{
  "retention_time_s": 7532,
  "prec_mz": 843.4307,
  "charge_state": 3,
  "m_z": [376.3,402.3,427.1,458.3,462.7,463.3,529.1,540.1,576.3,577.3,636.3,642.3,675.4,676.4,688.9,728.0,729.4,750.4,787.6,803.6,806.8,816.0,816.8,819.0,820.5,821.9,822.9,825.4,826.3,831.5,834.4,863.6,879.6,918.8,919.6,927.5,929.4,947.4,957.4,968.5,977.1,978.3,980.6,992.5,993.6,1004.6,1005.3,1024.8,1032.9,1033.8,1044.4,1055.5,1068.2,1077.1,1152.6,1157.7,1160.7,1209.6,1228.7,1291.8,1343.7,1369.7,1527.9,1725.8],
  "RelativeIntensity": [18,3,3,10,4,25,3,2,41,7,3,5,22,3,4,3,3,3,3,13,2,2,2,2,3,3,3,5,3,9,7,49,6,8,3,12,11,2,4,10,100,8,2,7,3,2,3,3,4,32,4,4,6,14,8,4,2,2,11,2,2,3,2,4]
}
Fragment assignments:
y1: 376.3
y5++: 402.3
y2: 463.3
y3: 576.3
y3 M+1: 577.3
b3: 636.3
y4: 675.4
y10++: 688.9
b4: 750.4
y5: 803.6
b11++: 806.8
y12++: 825.4
b12++: 863.6
b5: 879.6
b13++: 927.5
b14++: 977.1
b6: 992.5
b6 M+1: 993.6
b15++: 1033.8
b16++ or y16-H2O++: 1077.1
b7: 1152.6
b8: 1209.6
b9: 1369.7
b12: 1725.8
Best candidate: [TMT6plex]-QFMNELC[Carbamidomethyl]GC[Carbamidomethyl]ENLQVISK[TMT6plex]
Match probability: 99%
PTMs: a TMT 6/10/11-plex tag on the N-terminus, carbamidomethylation on C7, carbamidomethylation on C9 and a TMT 6/10/11-plex tag on K17 | Share of listed intensity explained: 69% | Protein match: Cytidine deaminase (PAPYR_1093, A0ABQ8UWF9) | Residues: 170-186 | Species: Paratrimastix pyriformis | Neutral mass: 2527.270 Da | Residues whose order the peaks leave open: Q1-M3, E10-N11

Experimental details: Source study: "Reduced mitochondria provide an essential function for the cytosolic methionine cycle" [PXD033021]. The sample was obtained from Paratrimastix pyriformis. Recorded for this sample: material: cells; tmt channels: differential centrifugation subcellular fractions (LOPIT). Protease for the digest: trypsin. Spectra from Orbitrap Fusion, fragmentation method CID. Fragment masses are of low resolution, good to about 0.5 m/z.